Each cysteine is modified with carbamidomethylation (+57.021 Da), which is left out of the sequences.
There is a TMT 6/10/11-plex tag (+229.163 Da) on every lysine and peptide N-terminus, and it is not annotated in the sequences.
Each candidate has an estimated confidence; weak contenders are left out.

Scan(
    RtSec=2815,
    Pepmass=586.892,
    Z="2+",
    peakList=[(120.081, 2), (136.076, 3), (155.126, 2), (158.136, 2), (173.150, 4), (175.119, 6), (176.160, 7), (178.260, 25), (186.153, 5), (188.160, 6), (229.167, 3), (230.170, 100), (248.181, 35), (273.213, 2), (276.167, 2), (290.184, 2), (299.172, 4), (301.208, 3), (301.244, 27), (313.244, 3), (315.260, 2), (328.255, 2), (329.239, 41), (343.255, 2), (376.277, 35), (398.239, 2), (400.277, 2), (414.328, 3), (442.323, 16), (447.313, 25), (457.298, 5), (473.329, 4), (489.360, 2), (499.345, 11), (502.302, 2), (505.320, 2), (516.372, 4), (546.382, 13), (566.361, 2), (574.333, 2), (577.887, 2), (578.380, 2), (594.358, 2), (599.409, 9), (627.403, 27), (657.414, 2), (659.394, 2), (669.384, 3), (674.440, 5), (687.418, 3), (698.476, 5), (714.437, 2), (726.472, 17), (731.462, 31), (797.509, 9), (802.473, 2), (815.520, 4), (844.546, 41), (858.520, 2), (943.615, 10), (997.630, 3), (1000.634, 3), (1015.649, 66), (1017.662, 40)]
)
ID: VLGQVAK (secure, 99%)
Mods: only the fixed ones; Molecular formula: C48[13C]8H99N11[15N]2O13; Calculated monoisotopic mass: 1171.7694 Da; Explained intensity: 61%; Cleavages seen: 6 of 6; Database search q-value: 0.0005; Protein match: Complement C5 isoform X3 (LOC100753880, A0A9J7JMR1); Precursor neutral mass: 1171.769 Da; Residues whose order the peaks leave open: none
Matched peaks: 230.170 intact tag; 329.239 b1; 844.546 y6; 376.277 y1; 731.462 y5; 627.403 b4; 301.244 a1; 447.313 y2; 726.472 b5; 442.323 b2; 546.382 y3; 499.345 b3; 599.409 a4; 797.509 b6; 674.440 y4; 698.476 a5; 299.172 LGQ internal; 414.328 a2; 657.414 y4-NH3; 578.380 precursor-NH3++; 577.887 precursor-H2O++; 398.239 LGQV internal; 714.437 y5-NH3

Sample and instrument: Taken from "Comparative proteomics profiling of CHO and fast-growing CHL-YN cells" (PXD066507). The sample is from Cricetulus griseus. Experimental condition: tmt channels: CHO-K1-IgG cells, CHL-YN-IgG cells, lung tissue (triplicates); fraction: 24. Digest: trypsin. The mass spectrometer used was Orbitrap Fusion Lumos, with HCD as the fragmentation method.